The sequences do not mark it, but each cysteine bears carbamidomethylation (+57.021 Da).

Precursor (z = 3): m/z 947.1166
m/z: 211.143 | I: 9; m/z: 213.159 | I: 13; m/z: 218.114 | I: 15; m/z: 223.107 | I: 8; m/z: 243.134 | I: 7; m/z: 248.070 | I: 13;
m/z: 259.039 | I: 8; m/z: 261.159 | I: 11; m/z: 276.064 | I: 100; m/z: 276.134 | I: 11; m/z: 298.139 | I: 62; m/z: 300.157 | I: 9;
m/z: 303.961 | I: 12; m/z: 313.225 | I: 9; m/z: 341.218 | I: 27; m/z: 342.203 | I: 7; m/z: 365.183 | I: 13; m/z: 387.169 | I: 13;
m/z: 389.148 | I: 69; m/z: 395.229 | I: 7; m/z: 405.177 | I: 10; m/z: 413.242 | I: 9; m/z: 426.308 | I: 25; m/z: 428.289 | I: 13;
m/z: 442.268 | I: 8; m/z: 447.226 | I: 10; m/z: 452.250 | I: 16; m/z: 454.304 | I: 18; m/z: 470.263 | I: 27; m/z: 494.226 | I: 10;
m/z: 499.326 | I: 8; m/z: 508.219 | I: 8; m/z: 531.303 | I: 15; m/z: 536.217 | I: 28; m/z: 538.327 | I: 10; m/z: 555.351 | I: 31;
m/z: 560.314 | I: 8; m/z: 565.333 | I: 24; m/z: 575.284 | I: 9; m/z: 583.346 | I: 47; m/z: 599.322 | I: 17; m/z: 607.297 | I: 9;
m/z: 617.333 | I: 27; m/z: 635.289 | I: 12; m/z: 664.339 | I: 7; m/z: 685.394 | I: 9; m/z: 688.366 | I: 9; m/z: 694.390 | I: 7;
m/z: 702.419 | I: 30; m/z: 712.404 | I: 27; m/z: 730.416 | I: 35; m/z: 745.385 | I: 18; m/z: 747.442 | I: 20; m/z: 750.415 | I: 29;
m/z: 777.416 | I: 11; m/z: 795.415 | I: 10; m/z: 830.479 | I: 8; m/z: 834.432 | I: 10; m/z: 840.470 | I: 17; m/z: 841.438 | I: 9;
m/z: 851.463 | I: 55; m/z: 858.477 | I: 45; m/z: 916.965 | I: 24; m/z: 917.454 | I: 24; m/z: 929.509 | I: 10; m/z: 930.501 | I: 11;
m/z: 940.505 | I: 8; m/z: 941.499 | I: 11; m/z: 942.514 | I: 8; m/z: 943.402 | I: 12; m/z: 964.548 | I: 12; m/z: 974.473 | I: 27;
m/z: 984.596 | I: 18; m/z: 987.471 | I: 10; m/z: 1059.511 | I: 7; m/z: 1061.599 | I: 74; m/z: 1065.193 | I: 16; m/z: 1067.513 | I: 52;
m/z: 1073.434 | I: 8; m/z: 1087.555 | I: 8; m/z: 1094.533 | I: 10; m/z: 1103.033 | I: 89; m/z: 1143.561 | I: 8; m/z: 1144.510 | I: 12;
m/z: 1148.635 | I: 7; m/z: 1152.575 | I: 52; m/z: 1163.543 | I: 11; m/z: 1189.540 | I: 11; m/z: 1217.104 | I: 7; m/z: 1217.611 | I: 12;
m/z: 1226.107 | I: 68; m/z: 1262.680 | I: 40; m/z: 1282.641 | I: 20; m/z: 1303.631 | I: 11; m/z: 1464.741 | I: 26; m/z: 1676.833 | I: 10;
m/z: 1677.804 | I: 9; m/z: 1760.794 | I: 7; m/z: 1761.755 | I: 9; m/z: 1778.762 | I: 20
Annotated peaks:
int PI	211.143
int IE	243.134
a_2	248.070
int IF	261.159
b_2	276.064
b_3	389.148
a_4	508.219
y_9(2+)	531.303
b_4	536.217
b_5	635.289
y_6	750.415
y_7-17	834.432
y_7	851.463
y_17(2+)	916.965
y_8	964.548
y_18(2+)	974.473
y_9	1061.599
y_19(2+)	1067.513
y_20-17(2+)	1094.533
y_20(2+)	1103.033
y_21-18(2+)	1143.561
y_10	1148.635
y_21(2+)	1152.575
b_9	1163.543
y_22-18(2+)	1217.104
y_22-17(2+)	1217.611
y_22(2+)	1226.107
y_12	1262.680
y_23(2+)	1282.641
y_14	1464.741
y_16	1676.833
b_16	1778.762
Candidate peptides:
#1 DCIFVAWDRPDSDGGSPITGYLIER (99%)
Modified residues: only the fixed ones
Elemental formula: C125H187N33O41S
Calculated monoisotopic mass: 2838.3283 Da
Mass error: -0.1 ppm
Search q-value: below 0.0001
Protein: Titin (Ttn, A2ASS6)
Residues: 20895-20919
Protein's organism: Mus musculus
Residues the ladder does not order: D1-C2, P10-D11, S12-D13, G20-R25

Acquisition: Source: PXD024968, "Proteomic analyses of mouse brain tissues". The origin of the sample is Mus musculus. Cleaved with trypsin. Instrument: Q Exactive HF, HCD.